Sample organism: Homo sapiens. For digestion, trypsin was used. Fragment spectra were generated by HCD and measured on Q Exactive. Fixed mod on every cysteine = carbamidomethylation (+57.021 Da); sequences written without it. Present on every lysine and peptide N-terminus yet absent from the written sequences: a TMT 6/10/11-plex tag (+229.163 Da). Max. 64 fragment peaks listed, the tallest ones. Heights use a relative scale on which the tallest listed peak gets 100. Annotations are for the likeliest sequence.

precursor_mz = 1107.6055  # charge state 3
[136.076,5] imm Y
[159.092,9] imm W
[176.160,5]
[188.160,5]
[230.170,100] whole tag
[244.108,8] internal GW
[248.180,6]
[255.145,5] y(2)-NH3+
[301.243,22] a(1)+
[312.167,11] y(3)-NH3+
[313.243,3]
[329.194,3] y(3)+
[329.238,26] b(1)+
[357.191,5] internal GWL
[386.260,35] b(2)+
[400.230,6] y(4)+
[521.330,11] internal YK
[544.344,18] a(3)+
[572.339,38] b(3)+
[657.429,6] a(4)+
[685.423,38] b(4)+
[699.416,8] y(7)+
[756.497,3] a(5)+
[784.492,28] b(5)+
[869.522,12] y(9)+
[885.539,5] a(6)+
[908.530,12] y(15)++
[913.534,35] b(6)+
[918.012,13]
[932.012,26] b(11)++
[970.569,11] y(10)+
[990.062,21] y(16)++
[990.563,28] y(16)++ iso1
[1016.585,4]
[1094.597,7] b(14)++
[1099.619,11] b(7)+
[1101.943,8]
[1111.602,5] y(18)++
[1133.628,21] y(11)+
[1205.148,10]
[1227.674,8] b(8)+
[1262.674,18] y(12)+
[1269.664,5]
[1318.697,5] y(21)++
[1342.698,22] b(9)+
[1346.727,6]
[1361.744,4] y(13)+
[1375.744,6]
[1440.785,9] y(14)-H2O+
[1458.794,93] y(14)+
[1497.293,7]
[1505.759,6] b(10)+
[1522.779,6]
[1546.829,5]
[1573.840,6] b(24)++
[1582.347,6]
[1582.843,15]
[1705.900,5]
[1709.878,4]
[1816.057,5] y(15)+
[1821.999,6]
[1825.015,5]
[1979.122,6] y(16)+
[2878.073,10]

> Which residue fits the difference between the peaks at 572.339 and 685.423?
Subtraction gives 113.084, which matches the residue mass of leucine or isoleucine (L/I) (113.084).

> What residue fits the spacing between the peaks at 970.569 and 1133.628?
Between the peaks lies a gap of 163.059, matching tyrosine (Y), for which the residue mass is 163.063.

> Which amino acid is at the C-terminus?
That is arginine (R).

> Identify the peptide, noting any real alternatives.
1. VGWLVEWQDYKPVEYTAVSVLAGPR: 99%

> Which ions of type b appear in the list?
b1, b2, b3, b4, b5, b6, b7, b8, b9, b10, b11, b14 and b24.

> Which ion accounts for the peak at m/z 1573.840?
m/z: 1573.840 | Ion: b(24)++ | Description: the first 24 residues (VGWLVEWQDYKPVEYTAVSVLAGP), charge 2+

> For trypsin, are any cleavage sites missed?
Zero.